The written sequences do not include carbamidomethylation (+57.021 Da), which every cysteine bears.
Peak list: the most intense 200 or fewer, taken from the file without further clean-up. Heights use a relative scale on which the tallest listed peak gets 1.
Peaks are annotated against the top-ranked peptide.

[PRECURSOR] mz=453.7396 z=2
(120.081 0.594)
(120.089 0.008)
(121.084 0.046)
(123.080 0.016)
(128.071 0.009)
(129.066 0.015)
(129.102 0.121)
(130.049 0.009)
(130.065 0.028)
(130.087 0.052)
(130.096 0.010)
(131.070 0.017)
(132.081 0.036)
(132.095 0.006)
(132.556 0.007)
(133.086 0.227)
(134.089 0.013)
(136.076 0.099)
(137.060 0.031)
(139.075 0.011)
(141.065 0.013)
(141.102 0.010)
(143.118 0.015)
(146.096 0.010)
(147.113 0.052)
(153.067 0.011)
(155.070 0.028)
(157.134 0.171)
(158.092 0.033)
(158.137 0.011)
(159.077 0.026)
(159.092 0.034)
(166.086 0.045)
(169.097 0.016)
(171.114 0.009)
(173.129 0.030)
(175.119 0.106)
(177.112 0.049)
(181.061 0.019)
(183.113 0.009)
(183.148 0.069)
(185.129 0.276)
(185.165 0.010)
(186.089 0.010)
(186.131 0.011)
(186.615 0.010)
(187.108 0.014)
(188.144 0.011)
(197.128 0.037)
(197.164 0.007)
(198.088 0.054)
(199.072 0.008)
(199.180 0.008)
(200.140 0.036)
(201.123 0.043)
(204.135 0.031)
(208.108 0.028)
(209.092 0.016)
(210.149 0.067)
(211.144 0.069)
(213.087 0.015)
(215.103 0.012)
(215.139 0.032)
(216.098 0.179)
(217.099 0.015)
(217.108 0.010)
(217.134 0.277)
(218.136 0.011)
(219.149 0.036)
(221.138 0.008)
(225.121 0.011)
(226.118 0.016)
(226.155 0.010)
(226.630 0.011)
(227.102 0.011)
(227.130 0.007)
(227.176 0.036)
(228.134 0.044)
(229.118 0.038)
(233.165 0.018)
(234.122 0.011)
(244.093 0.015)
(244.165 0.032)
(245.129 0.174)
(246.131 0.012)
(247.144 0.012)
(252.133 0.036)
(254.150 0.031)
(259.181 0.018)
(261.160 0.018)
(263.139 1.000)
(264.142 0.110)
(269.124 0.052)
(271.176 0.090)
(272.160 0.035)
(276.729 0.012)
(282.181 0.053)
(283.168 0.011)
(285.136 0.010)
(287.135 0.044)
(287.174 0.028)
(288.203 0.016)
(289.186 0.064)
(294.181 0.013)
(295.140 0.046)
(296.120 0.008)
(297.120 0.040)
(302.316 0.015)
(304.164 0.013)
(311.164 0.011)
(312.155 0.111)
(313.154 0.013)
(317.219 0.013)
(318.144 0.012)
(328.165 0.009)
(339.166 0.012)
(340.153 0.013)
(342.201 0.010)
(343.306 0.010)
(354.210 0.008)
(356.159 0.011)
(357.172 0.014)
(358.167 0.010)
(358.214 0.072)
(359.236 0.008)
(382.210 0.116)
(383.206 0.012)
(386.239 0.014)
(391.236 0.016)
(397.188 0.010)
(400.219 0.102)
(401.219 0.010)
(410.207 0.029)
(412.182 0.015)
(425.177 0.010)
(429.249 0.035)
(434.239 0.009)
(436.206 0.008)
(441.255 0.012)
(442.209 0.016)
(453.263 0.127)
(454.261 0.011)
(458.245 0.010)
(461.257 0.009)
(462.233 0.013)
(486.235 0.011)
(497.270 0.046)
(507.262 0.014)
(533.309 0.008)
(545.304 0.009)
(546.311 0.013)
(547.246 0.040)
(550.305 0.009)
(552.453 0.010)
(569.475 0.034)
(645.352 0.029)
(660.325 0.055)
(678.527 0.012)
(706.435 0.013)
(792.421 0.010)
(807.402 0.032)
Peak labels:
ion	m/z
y1 +F	166.086
y2 +P	263.139
y3 +F	410.207
y4 +P	507.262
b2 +LA	185.129
b3 +S	272.160
b4 +Q	400.219
b5 +P	497.270
y2-H2O	245.129
b3-H2O	254.150
b4-H2O	382.210
a2	157.134
a3	244.165
int. AS-H2O	141.065
int. AS	159.077
int. SQ-H2O	198.088
int. SQ	216.098
int. QP	226.118
int. ASQ-H2O	269.124
int. ASQ	287.135
immonium F	120.081
immonium F isotope	121.084
a2 isotope	158.137
b2 isotope	186.131
int. SQ isotope	217.099
y2-H2O isotope	246.131
y2 isotope	264.142
b4 isotope	401.219
Candidate: LASQPFPF (0.99)
Monoisotopic mass: 905.4647 Da
Precursor mass error: -0.1 ppm
Explained intensity: 47%
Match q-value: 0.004
Protein's organism: Mus musculus
Termini: one end was not made by the enzyme
Residues whose order the peaks leave open: L1-A2

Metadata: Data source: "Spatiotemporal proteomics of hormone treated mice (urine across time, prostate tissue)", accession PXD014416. The sample was obtained from Mus musculus. Conditions of this sample: material: prostate; treatment: untreated; time: 8 weeks. Digestion protease: trypsin. Acquisition details: instrument Q Exactive, fragmentation HCD.